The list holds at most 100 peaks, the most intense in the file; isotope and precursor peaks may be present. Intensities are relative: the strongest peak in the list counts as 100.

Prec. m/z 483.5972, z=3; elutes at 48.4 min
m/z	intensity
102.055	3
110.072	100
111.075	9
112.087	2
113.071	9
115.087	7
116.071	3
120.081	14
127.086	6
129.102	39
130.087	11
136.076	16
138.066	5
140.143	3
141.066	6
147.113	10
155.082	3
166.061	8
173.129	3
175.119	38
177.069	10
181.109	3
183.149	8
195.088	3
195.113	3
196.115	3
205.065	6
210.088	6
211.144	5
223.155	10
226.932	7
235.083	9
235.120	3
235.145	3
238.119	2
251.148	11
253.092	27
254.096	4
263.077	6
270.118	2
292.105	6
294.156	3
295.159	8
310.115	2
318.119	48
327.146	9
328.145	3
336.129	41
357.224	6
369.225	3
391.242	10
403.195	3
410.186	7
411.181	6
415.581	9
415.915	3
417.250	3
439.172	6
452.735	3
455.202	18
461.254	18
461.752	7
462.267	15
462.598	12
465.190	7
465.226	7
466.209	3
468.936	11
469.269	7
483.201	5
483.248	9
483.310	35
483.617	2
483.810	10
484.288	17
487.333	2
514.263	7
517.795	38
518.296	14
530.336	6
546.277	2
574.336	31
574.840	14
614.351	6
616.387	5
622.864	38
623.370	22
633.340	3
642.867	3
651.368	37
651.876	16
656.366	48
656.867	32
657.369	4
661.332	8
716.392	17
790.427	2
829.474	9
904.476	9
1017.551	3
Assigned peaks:
* 175.119 = y1
* 417.250 = y3
* 461.254 = y7²⁺
* 517.795 = y8²⁺
* 574.336 = y9²⁺
* 622.864 = y10²⁺
* 415.581 = y10³⁺
* 205.065 = b2
* 633.340 = y5-H2O
* 790.427 = y6-NH3
* 904.476 = y7-NH3
* 452.735 = y7-NH3²⁺
* 1017.551 = y8-NH3
* 614.351 = y10-NH3²⁺
* 642.867 = y11-NH3²⁺
* 141.066 = b2-CH4SO
* 238.119 = b3-CH4SO
* 177.069 = a2
* 462.267 = p-CH4SO³⁺
* 102.055 = immonium E
* 110.072 = immonium H
* 112.087 = immonium R-NH3
* 111.075 = immonium H iso1
* 415.915 = y10³⁺ iso1
* 461.752 = y7²⁺ iso1
* 462.598 = p-CH4SO³⁺ iso1
* 518.296 = y8²⁺ iso1
* 574.840 = y9²⁺ iso1
* 623.370 = y10²⁺ iso1
Proposed sequence: M(+15.99)GPLINRPHLER
Reliability: very high
Lower-ranked matches: none
Modified residues: oxidation on M1 | Calculated mass: 1447.7718 Da | Matched intensity: 37% | Cleavages seen: 6 of 11 | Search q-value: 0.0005 | Protein match: 4-trimethylaminobutyraldehyde dehydrogenase (ALDH9A1, P49189) | Protein positions: 327-338 | Protein's organism: Homo sapiens | Order taken from the database: M1-G2, N6-H9, L10-E11

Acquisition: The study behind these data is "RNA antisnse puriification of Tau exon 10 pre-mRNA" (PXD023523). The sample material stems from Homo sapiens. Sample details: strain: SH-SY5Y; material: cells; genotype: stably expressing Tau minigene; treatment: Tau minigene pre-mRNA probe pull-down; extract: RNA antisense purification after UV crosslinking. For digestion, trypsin was used. The fragmentation method was HCD, and the measurements were made on Q Exactive HF.